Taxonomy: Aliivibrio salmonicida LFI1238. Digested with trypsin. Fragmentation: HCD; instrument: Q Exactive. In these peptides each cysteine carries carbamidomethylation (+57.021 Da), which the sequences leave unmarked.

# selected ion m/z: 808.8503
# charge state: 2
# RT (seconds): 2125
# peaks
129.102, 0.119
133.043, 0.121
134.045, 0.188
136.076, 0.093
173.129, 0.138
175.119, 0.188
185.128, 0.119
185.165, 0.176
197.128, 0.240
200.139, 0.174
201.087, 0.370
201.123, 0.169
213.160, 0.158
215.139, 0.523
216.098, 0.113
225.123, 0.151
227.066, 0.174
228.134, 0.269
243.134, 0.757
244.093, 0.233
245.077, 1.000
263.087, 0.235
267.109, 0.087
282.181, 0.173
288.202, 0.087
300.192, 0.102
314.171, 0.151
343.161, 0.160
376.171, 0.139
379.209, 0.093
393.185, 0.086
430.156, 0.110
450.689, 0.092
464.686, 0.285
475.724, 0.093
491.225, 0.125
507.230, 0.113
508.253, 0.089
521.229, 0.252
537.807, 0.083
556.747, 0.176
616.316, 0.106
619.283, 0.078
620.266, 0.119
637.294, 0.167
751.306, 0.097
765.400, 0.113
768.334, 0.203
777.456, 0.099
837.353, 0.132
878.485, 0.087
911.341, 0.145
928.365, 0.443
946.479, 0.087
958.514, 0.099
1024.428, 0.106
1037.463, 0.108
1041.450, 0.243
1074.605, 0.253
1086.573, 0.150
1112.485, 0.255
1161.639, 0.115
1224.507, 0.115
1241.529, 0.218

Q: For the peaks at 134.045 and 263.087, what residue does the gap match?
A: Here the gap is 129.042, a match for glutamate (E) with its residue mass of 129.043.

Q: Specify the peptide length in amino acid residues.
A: A total of 13 residues.

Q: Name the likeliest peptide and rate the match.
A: QIHEEMCLAELED - 0.99

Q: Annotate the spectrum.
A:
134.05  y1
263.09  y2
376.17  y3
379.21  b3
508.25  b4
637.29  b5
768.33  b6
928.37  b7
464.69  b7(2+)
1041.45  b8
521.23  b8(2+)
1112.49  b9
556.75  b9(2+)
1241.53  b10
245.08  y2-H2O
225.12  b2-NH3
491.23  b4-NH3
619.28  b5-H2O
620.27  b5-NH3
751.31  b6-NH3
911.34  b7-NH3
1024.43  b8-NH3
1224.51  b10-NH3
185.13  int LA
201.09  int AE
215.14  int EL-CO
243.13  int EL
267.11  int HE
314.17  int LAE
133.04  imm C(cam)

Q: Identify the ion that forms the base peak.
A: Ion: y2-H2O. m/z: 245.077. Corresponds to the last 2 residues (ED), charge 1+ after loss of water.